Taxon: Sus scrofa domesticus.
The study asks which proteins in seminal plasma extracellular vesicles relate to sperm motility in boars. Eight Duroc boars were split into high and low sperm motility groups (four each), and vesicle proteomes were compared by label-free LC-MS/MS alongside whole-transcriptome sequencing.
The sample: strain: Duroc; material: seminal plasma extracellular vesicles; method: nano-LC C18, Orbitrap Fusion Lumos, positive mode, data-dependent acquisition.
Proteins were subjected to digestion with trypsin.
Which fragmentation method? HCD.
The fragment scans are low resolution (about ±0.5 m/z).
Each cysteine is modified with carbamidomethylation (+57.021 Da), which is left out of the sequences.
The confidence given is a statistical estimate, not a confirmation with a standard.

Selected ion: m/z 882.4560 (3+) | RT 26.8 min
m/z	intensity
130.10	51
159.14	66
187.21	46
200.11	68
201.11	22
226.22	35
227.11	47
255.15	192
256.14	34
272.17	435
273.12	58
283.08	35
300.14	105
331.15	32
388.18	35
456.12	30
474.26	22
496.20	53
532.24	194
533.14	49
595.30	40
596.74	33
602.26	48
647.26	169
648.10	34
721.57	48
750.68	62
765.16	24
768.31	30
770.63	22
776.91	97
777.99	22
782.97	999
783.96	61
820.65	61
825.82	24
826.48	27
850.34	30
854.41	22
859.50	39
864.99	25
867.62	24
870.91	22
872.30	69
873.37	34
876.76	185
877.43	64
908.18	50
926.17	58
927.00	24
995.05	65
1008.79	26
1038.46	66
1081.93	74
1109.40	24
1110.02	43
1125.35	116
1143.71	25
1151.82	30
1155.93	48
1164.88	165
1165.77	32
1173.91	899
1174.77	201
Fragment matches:
- y1-NH3, 130.10
- a2, 272.17
- b2, 300.14
- y3, 331.15
- y4, 388.18
- y6, 532.24
- y6 M+1, 533.14
- y7, 647.26
- y7 M+1, 648.10
- y23^3+, 782.97
- y16^2+, 825.82
- y9-H2O, 854.41
- y18^2+, 926.17
- y22^2+, 1125.35
- y23-H2O^2+ or y23-NH3^2+, 1164.88
- y23^2+, 1173.91
Call: WLPSSSHVTGYRVTTTPKN[Deamidated]GSGPSK
ID confidence: strong, 95%
Elemental formula: C116H181N33O38 | Theoretical neutral mass: 2644.3245 Da | Precursor error: +8.2 ppm | Intensity explained: 58%